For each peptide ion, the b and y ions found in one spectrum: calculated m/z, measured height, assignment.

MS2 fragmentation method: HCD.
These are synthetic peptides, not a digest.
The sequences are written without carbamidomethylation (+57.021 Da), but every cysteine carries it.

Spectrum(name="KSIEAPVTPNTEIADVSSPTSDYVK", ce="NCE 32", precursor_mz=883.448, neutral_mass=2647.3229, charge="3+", peakList={
    147.113: (111, "y(1)"),
    216.134: (27, "b(2)"),
    246.181: (62, "y(2)"),
    329.218: (33, "b(3)"),
    405.206: (34, "y(7)^2+"),
    409.245: (156, "y(3)"),
    458.261: (108, "b(4)"),
    492.238: (12, "y(9)^2+"),
    519.285: (21, "b(10)^2+"),
    524.271: (100, "y(4)"),
    529.298: (614, "b(5)"),
    569.809: (147, "b(11)^2+"),
    611.304: (180, "y(5)"),
    634.330: (126, "b(12)^2+"),
    690.872: (56, "b(13)^2+"),
    712.351: (63, "y(6)"),
    725.419: (296, "b(7)"),
    783.904: (21, "b(15)^2+"),
    809.404: (729, "y(7)"),
    826.467: (999, "b(8)"),
    896.436: (502, "y(8)"),
    911.939: (32, "y(17)^2+"),
    983.468: (963, "y(9)"),
    1037.563: (109, "b(10)"),
    1082.536: (237, "y(10)"),
    1138.610: (79, "b(11)"),
    1197.563: (354, "y(11)"),
    1251.616: (42, "b(24)^2+"),
    1267.653: (315, "b(12)"),
    1268.600: (486, "y(12)"),
    1380.737: (37, "b(13)"),
    1381.685: (124, "y(13)"),
    1510.727: (24, "y(14)"),
    1566.801: (38, "b(15)")
})

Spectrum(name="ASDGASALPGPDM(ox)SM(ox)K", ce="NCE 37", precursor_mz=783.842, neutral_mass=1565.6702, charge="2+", peakList={
    147.113: (20, "y(1)"),
    159.076: (174, "b(2)"),
    274.103: (74, "b(3)"),
    294.148: (21, "y(2)"),
    331.125: (309, "b(4)"),
    381.180: (132, "y(3)"),
    402.162: (180, "b(5)"),
    447.688: (62, "y(8)^2+"),
    489.194: (117, "b(6)"),
    528.216: (145, "y(4)"),
    560.231: (121, "b(7)"),
    673.315: (18, "b(8)"),
    740.295: (111, "y(6)"),
    797.317: (110, "y(7)"),
    894.370: (999, "y(8)"),
    1007.454: (83, "y(9)"),
    1078.491: (24, "y(10)"),
    1165.523: (20, "y(11)")
})

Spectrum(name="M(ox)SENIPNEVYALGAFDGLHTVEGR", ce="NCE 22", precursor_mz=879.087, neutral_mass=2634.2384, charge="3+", peakList={
    175.119: (8, "y(1)"),
    232.140: (25, "y(2)"),
    235.075: (120, "b(2)"),
    349.683: (9, "y(6)^2+"),
    361.183: (15, "y(3)"),
    364.117: (90, "b(3)"),
    434.735: (27, "y(8)^2+"),
    460.251: (7, "y(4)"),
    478.160: (138, "b(4)"),
    561.299: (17, "y(5)"),
    565.783: (11, "y(10)^2+"),
    591.244: (681, "b(5)"),
    601.302: (5, "y(11)^2+"),
    629.812: (27, "y(12)^2+"),
    686.354: (14, "y(13)^2+"),
    688.297: (5, "b(6)"),
    698.358: (21, "y(6)"),
    721.873: (17, "y(14)^2+"),
    803.405: (50, "y(15)^2+"),
    852.939: (22, "y(16)^2+"),
    868.464: (29, "y(8)"),
    917.460: (12, "y(17)^2+"),
    931.383: (5, "b(8)"),
    974.482: (19, "y(18)^2+"),
    983.490: (85, "y(9)"),
    1023.008: (999, "y(19)^2+"),
    1030.451: (10, "b(9)"),
    1079.550: (67, "y(20)^2+"),
    1130.559: (13, "y(10)"),
    1136.572: (69, "y(21)^2+"),
    1138.039: (14, "b(21)^2+"),
    1201.093: (28, "y(22)^2+"),
    1201.596: (52, "y(11)"),
    1202.560: (14, "b(22)^2+"),
    1244.609: (8, "y(23)^2+"),
    1258.617: (21, "y(12)"),
    1264.551: (8, "b(11)"),
    1371.702: (9, "y(13)")
})

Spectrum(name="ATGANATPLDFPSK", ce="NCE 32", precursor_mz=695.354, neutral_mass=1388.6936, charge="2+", peakList={
    147.113: (41, "y(1)"),
    173.092: (115, "b(2)"),
    230.114: (161, "b(3)"),
    234.145: (62, "y(2)"),
    301.151: (97, "b(4)"),
    331.198: (524, "y(3)"),
    402.219: (33, "y(7)^2+"),
    415.194: (119, "b(5)"),
    452.742: (10, "y(8)^2+"),
    478.266: (374, "y(4)"),
    486.231: (62, "b(6)"),
    587.278: (45, "b(7)"),
    593.293: (111, "y(5)"),
    609.312: (3, "y(12)^2+"),
    659.836: (3, "y(13)^2+"),
    684.331: (3, "b(8)"),
    706.377: (36, "y(6)"),
    803.430: (999, "y(7)"),
    904.477: (374, "y(8)"),
    912.442: (6, "b(10)"),
    975.515: (200, "y(9)"),
    1059.510: (5, "b(11)"),
    1089.557: (206, "y(10)"),
    1160.595: (29, "y(11)"),
    1217.616: (91, "y(12)"),
    1318.664: (3, "y(13)")
})

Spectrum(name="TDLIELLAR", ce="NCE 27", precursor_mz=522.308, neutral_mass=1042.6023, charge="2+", peakList={
    175.119: (58, "y(1)"),
    217.082: (581, "b(2)"),
    246.156: (134, "y(2)"),
    301.187: (2, "y(5)^2+"),
    330.166: (764, "b(3)"),
    357.729: (30, "y(6)^2+"),
    359.240: (166, "y(3)"),
    414.271: (68, "y(7)^2+"),
    443.250: (86, "b(4)"),
    471.785: (2, "y(8)^2+"),
    472.324: (285, "y(4)"),
    572.293: (41, "b(5)"),
    601.367: (999, "y(5)"),
    685.377: (19, "b(6)"),
    714.451: (515, "y(6)"),
    798.461: (5, "b(7)"),
    827.535: (275, "y(7)"),
    869.498: (1, "b(8)"),
    942.562: (46, "y(8)")
})

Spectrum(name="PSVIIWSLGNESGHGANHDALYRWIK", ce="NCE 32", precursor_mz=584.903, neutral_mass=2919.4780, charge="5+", peakList={
    147.113: (260, "y(1)"),
    185.092: (190, "b(2)"),
    260.197: (93, "y(2)"),
    284.160: (533, "b(3)"),
    397.245: (858, "b(4)"),
    475.285: (106, "y(7)^2+"),
    510.329: (474, "b(5)"),
    527.608: (56, "y(13)^3+"),
    532.798: (32, "y(8)^2+"),
    546.615: (58, "y(14)^3+"),
    575.625: (161, "y(15)^3+"),
    601.327: (77, "y(9)^2+"),
    618.640: (70, "y(16)^3+"),
    656.654: (183, "y(17)^3+"),
    658.349: (90, "y(10)^2+"),
    675.661: (999, "y(18)^3+"),
    693.867: (52, "y(11)^2+"),
    696.408: (79, "b(6)"),
    713.356: (281, "y(19)^3+"),
    722.378: (222, "y(12)^2+"),
    742.366: (228, "y(20)^3+"),
    765.441: (211, "y(5)"),
    790.908: (118, "y(13)^2+"),
    819.418: (169, "y(14)^2+"),
    862.934: (291, "y(15)^2+"),
    878.525: (59, "y(6)"),
    927.456: (105, "y(16)^2+"),
    949.562: (130, "y(7)"),
    984.477: (50, "y(17)^2+"),
    1012.988: (160, "y(18)^2+"),
    1064.589: (65, "y(8)"),
    1069.530: (40, "y(19)^2+")
})

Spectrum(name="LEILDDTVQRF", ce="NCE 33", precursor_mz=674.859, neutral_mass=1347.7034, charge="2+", peakList={
    166.086: (9, "y(1)"),
    243.134: (999, "b(2)"),
    322.187: (73, "y(2)"),
    356.218: (206, "b(3)"),
    450.246: (100, "y(3)"),
    469.302: (10, "b(4)"),
    497.254: (4, "y(8)^2+"),
    549.314: (73, "y(4)"),
    553.796: (7, "y(9)^2+"),
    584.329: (8, "b(5)"),
    618.317: (15, "y(10)^2+"),
    650.362: (265, "y(5)"),
    699.356: (3, "b(6)"),
    765.389: (319, "y(6)"),
    800.404: (4, "b(7)"),
    880.416: (704, "y(7)"),
    993.500: (614, "y(8)"),
    1106.584: (335, "y(9)"),
    1235.627: (40, "y(10)")
})

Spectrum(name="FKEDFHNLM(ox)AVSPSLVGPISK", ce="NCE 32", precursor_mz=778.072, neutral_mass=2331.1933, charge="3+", peakList={
    147.113: (212, "y(1)"),
    234.145: (320, "y(2)"),
    276.171: (180, "b(2)"),
    444.282: (407, "y(4)"),
    449.274: (144, "y(9)^2+"),
    459.709: (273, "b(7)^2+"),
    501.303: (999, "y(5)"),
    516.251: (165, "b(8)^2+"),
    589.769: (340, "b(9)^2+"),
    600.372: (366, "y(6)"),
    625.287: (356, "b(10)^2+"),
    667.309: (151, "b(5)"),
    674.821: (123, "b(11)^2+"),
    713.456: (233, "y(7)"),
    800.488: (274, "y(8)"),
    804.367: (139, "b(6)"),
    897.540: (846, "y(9)"),
    916.456: (122, "b(16)^2+"),
    984.572: (796, "y(10)"),
    1031.495: (134, "b(8)"),
    1083.641: (150, "y(11)"),
    1154.678: (174, "y(12)")
})

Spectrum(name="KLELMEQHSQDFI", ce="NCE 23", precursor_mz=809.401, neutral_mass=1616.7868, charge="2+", peakList={
    242.186: (71, "b(2)"),
    371.229: (98, "b(3)"),
    484.313: (55, "b(4)"),
    612.806: (224, "b(10)^2+"),
    670.319: (700, "b(11)^2+"),
    743.853: (999, "b(12)^2+"),
    746.347: (74, "y(6)"),
    1009.514: (88, "b(8)"),
    1096.546: (72, "b(9)"),
    1134.488: (91, "y(9)"),
    1339.631: (47, "b(11)"),
    1376.615: (59, "y(11)")
})

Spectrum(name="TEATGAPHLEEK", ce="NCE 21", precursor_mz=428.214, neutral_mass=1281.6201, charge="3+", peakList={
    147.113: (58, "y(1)"),
    203.103: (362, "y(3)^2+"),
    231.098: (428, "b(2)"),
    276.155: (72, "y(2)"),
    302.135: (52, "b(3)"),
    376.701: (96, "y(6)^2+"),
    403.182: (18, "b(4)"),
    405.198: (24, "y(3)"),
    412.219: (30, "y(7)^2+"),
    440.730: (183, "y(8)^2+"),
    491.254: (286, "y(9)^2+"),
    518.282: (114, "y(4)"),
    526.772: (999, "y(10)^2+"),
    591.293: (113, "y(11)^2+"),
    752.394: (155, "y(6)"),
    880.452: (79, "y(8)")
})

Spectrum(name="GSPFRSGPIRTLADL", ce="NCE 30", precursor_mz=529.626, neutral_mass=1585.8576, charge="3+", peakList={
    132.102: (538, "y(1)"),
    145.061: (134, "b(2)"),
    242.114: (39, "b(3)"),
    247.129: (210, "y(2)"),
    273.145: (6, "b(5)^2+"),
    318.166: (7, "y(3)"),
    389.182: (9, "b(4)"),
    528.291: (16, "b(10)^2+"),
    545.283: (13, "b(5)"),
    599.849: (97, "y(11)^2+"),
    635.357: (56, "b(12)^2+"),
    670.875: (224, "b(13)^2+"),
    673.383: (118, "y(12)^2+"),
    688.399: (20, "y(6)"),
    689.337: (10, "b(7)"),
    721.909: (999, "y(13)^2+"),
    728.389: (723, "b(14)^2+"),
    898.536: (10, "y(8)"),
    1042.589: (13, "y(10)")
})

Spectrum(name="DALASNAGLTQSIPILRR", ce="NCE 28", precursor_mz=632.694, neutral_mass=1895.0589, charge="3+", peakList={
    175.119: (14, "y(1)"),
    187.071: (188, "b(2)"),
    300.155: (227, "b(3)"),
    327.724: (8, "y(5)^2+"),
    371.193: (63, "b(4)"),
    427.782: (2, "y(7)^2+"),
    458.225: (11, "b(5)"),
    491.811: (5, "y(8)^2+"),
    542.335: (31, "y(9)^2+"),
    572.267: (2, "b(6)"),
    598.877: (17, "y(10)^2+"),
    627.388: (175, "y(11)^2+"),
    643.305: (12, "b(7)"),
    654.441: (8, "y(5)"),
    662.907: (126, "y(12)^2+"),
    719.928: (178, "y(13)^2+"),
    763.444: (794, "y(14)^2+"),
    798.963: (999, "y(15)^2+"),
    855.505: (192, "y(16)^2+")
})

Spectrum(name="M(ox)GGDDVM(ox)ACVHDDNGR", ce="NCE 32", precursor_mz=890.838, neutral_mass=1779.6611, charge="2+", peakList={
    232.140: (207, "y(2)"),
    346.183: (394, "y(3)"),
    461.210: (303, "y(4)"),
    492.139: (200, "b(5)"),
    576.237: (420, "y(5)"),
    702.785: (254, "y(12)^2+"),
    713.296: (999, "y(6)"),
    812.365: (406, "y(7)"),
    972.395: (644, "y(8)"),
    1043.432: (604, "y(9)"),
    1190.468: (227, "y(10)")
})

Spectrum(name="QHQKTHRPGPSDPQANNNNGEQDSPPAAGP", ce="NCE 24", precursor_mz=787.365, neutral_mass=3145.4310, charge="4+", peakList={
    116.071: (779, "y(1)"),
    173.092: (999, "y(2)"),
    244.129: (153, "y(3)"),
    412.219: (273, "y(5)"),
    509.272: (308, "y(6)"),
    522.278: (215, "b(4)"),
    685.340: (134, "b(12)^2+"),
    851.052: (120, "b(23)^3+"),
    961.112: (105, "y(28)^3+"),
    968.432: (232, "y(10)"),
    968.444: (232, "b(27)^3+"),
    992.123: (445, "b(28)^3+"),
    1011.130: (263, "b(29)^3+")
})